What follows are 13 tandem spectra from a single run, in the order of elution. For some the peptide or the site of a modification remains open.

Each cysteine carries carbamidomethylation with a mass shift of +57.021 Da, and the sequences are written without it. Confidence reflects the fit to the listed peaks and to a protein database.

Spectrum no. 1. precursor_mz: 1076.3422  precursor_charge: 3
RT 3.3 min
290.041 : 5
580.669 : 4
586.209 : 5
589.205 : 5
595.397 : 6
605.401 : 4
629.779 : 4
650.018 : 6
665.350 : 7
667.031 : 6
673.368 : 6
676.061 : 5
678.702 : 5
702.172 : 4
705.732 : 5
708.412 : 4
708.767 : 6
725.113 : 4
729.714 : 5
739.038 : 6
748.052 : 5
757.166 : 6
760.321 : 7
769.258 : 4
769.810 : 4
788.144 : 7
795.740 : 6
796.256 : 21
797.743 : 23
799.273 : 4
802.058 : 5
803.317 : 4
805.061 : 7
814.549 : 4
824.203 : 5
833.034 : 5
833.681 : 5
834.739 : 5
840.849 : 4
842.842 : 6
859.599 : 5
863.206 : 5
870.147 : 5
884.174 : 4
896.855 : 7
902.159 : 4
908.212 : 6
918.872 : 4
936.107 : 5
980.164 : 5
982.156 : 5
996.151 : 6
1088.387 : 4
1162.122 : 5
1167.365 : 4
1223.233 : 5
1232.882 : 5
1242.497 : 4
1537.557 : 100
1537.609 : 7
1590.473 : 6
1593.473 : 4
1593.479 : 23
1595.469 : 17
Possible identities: none found
Precursor neutral mass: 3226.005 Da

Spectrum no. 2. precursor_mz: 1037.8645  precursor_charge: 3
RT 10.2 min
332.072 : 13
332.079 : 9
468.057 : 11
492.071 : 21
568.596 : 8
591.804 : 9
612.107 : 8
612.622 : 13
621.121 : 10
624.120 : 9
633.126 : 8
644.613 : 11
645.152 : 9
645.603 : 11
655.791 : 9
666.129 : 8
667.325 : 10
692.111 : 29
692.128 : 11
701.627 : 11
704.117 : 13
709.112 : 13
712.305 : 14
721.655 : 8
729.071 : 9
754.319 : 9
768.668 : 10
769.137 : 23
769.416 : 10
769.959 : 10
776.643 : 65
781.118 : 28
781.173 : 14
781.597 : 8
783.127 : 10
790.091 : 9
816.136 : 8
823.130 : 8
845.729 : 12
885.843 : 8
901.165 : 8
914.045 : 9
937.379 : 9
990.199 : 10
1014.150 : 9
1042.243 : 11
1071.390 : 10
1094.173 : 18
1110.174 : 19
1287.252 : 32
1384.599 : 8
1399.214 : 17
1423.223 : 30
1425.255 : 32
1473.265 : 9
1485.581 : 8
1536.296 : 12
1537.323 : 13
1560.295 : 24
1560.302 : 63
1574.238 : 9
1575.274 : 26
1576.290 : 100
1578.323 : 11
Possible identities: no peptide assigned
Precursor neutral mass: 3110.572 Da

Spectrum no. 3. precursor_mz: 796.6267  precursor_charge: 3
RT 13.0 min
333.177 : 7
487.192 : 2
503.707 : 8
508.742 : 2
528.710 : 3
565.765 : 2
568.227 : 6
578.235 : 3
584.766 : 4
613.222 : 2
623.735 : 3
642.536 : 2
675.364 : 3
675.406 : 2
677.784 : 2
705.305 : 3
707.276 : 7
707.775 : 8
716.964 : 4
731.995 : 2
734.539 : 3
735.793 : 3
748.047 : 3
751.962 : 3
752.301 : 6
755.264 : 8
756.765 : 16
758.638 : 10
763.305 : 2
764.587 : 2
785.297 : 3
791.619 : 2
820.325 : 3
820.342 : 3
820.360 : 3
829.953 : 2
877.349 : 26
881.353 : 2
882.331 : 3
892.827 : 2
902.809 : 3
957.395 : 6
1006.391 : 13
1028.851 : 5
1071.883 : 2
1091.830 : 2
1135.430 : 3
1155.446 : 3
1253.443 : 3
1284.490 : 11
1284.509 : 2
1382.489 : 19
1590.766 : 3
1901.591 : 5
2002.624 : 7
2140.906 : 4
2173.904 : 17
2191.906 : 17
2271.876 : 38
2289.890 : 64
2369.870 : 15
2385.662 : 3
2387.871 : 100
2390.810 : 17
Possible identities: no confident match
Precursor neutral mass: 2386.858 Da

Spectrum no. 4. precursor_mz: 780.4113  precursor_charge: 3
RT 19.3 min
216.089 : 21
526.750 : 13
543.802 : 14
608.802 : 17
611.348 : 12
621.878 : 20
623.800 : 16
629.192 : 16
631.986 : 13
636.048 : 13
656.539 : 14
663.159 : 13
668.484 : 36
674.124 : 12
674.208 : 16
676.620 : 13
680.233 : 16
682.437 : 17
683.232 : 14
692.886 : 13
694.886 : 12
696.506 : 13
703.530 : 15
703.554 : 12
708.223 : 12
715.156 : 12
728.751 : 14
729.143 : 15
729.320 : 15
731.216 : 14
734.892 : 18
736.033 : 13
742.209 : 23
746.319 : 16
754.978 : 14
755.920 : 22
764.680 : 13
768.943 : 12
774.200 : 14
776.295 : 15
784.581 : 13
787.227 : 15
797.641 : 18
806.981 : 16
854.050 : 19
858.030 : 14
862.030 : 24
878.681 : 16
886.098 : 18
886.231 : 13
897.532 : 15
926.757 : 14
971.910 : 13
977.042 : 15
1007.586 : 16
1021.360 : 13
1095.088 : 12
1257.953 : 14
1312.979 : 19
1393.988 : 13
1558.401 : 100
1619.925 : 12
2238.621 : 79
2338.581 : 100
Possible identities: unassigned
Precursor neutral mass: 2338.212 Da

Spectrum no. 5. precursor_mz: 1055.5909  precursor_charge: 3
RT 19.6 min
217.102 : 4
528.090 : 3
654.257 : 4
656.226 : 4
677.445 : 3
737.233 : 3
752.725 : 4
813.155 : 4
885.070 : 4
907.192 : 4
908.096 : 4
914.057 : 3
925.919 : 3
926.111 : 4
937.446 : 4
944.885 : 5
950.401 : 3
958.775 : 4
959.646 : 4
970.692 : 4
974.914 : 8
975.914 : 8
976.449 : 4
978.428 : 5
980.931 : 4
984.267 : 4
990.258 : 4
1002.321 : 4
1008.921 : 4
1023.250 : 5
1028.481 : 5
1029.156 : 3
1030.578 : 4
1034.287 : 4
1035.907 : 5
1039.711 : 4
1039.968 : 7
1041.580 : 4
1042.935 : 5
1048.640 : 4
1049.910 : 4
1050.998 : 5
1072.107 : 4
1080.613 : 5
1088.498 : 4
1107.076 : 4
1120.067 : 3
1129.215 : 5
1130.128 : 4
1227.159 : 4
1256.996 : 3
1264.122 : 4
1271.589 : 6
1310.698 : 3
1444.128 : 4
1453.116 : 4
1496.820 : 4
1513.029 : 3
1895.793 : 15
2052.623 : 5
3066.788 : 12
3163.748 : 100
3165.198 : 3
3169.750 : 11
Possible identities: no confident match
Precursor neutral mass: 3163.751 Da

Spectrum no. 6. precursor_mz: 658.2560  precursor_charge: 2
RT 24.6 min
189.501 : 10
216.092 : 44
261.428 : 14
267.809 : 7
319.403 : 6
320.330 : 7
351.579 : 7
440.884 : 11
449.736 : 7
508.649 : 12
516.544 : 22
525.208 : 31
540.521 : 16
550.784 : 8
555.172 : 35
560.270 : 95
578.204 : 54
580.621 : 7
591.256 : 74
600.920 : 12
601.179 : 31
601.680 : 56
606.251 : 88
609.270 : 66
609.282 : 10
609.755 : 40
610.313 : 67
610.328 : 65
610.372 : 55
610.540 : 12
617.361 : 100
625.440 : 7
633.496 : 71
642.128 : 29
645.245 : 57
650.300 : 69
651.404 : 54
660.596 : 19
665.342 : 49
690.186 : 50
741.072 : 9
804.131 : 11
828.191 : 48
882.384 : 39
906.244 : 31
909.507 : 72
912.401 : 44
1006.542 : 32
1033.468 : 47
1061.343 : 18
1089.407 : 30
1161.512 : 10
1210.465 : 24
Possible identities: no confident match
Precursor neutral mass: 1314.497 Da

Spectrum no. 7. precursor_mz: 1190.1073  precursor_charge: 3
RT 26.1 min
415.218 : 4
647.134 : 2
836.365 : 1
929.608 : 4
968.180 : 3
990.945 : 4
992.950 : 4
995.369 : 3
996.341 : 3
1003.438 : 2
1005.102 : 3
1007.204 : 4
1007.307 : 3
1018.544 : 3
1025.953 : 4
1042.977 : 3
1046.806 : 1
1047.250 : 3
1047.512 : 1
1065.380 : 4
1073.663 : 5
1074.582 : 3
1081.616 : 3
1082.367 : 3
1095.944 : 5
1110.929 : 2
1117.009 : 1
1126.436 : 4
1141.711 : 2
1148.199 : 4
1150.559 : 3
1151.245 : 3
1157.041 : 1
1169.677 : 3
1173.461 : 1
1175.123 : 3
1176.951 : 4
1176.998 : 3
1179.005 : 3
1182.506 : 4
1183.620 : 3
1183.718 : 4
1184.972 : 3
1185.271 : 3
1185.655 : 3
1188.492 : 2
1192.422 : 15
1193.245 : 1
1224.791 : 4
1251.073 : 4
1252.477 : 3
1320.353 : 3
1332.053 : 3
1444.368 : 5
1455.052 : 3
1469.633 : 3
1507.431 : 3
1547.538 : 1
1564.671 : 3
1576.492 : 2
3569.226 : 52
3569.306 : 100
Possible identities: unassigned
Precursor neutral mass: 3567.300 Da

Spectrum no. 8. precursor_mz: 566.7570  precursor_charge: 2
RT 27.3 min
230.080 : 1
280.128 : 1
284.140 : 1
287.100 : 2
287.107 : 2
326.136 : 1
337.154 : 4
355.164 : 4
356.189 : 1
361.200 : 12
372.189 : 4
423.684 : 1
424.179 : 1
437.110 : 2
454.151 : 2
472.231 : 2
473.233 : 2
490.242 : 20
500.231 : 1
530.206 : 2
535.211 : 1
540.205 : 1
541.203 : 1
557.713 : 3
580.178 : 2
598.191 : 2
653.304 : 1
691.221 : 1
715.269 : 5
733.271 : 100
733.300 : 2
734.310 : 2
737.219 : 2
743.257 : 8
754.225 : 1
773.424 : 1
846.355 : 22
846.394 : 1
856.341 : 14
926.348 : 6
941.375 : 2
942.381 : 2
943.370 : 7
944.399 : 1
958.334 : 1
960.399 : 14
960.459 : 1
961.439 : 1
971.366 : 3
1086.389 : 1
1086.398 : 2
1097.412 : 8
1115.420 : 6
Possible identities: no reliable match
Precursor neutral mass: 1131.499 Da

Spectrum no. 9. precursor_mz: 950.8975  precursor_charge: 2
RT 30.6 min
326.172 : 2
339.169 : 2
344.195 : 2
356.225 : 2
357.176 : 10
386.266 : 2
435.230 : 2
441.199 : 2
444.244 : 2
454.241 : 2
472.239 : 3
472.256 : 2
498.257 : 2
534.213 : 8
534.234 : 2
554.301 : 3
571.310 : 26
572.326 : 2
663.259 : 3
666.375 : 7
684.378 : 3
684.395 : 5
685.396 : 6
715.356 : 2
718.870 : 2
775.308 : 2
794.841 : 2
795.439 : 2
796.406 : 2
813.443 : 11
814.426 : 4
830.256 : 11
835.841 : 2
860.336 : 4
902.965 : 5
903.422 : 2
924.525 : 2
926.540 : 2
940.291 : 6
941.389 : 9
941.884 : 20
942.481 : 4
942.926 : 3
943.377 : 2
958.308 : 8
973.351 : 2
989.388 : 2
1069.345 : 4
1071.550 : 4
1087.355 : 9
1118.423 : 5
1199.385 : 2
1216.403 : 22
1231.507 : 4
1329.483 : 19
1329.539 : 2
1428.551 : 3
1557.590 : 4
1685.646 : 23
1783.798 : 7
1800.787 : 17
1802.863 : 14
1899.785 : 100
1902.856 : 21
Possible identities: unknown
Precursor neutral mass: 1899.780 Da

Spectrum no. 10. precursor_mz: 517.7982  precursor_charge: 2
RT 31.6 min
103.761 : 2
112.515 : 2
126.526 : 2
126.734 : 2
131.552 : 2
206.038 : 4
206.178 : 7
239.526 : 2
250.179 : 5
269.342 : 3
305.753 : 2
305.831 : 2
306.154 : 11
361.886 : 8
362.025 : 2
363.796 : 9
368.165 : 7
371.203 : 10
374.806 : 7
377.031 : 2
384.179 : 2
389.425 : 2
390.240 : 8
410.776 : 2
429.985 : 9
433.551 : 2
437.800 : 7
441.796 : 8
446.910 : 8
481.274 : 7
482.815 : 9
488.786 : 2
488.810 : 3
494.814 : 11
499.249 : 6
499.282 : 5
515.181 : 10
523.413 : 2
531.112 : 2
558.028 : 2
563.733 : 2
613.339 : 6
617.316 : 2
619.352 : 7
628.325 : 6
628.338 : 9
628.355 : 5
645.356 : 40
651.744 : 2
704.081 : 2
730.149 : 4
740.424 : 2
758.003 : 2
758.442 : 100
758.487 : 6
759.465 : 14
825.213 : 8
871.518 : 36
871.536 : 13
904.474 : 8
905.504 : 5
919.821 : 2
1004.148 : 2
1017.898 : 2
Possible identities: no peptide assigned
Precursor neutral mass: 1033.582 Da

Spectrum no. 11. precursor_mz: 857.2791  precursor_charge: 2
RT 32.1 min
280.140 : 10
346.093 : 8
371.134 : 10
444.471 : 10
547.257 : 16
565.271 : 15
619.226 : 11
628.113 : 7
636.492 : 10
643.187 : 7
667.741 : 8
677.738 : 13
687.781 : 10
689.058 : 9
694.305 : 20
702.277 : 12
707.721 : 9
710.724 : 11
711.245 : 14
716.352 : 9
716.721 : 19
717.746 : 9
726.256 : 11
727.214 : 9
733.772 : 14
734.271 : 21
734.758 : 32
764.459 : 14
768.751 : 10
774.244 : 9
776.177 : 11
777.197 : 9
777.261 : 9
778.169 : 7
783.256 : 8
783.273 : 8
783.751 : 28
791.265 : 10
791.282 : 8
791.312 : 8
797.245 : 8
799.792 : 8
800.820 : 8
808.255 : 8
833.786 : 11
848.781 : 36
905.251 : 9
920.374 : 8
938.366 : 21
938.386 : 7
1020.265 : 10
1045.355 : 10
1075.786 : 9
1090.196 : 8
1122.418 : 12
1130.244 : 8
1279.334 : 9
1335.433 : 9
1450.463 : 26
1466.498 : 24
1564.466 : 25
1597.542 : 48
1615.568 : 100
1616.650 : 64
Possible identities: unassigned
Precursor neutral mass: 1712.544 Da

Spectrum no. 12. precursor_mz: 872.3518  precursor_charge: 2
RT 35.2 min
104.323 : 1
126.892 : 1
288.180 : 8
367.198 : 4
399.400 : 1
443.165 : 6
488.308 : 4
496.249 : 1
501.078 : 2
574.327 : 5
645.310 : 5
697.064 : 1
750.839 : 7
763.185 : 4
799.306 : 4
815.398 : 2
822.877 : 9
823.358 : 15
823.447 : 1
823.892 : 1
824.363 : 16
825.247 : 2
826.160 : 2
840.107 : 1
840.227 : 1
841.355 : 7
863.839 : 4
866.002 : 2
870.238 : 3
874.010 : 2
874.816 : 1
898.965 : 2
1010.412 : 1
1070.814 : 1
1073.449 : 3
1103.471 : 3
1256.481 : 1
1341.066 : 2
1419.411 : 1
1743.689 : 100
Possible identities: not identified
Precursor neutral mass: 1742.689 Da

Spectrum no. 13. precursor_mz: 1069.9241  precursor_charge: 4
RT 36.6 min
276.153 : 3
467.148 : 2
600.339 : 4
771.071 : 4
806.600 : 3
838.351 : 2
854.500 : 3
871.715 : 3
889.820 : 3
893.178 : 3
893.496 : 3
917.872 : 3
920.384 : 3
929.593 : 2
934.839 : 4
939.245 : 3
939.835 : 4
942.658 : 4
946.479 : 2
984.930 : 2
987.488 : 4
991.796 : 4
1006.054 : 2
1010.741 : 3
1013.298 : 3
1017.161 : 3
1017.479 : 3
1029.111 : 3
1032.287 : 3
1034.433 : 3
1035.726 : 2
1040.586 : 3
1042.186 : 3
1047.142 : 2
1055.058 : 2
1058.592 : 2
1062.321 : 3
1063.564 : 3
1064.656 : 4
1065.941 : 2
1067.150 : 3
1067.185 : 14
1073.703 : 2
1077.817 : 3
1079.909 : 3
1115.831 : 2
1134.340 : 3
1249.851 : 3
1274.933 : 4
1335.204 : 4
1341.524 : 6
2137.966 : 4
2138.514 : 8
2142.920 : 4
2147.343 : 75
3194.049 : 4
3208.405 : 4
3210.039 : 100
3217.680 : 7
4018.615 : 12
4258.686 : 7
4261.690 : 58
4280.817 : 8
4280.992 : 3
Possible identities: unassigned
Precursor neutral mass: 4275.667 Da

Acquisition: The sample is from Homo sapiens. HEK293T cells expressing GFP-fused SRC kinase domain variants were compared with GFP-only control cells. Phosphopeptides were enriched and analysed by phosphoproteomics to study the effects of the variants. Conditions of this sample: strain: HEK293T; material: cell lysate; extract: TiO2 phosphopeptide enrichment. enzyme=trypsin.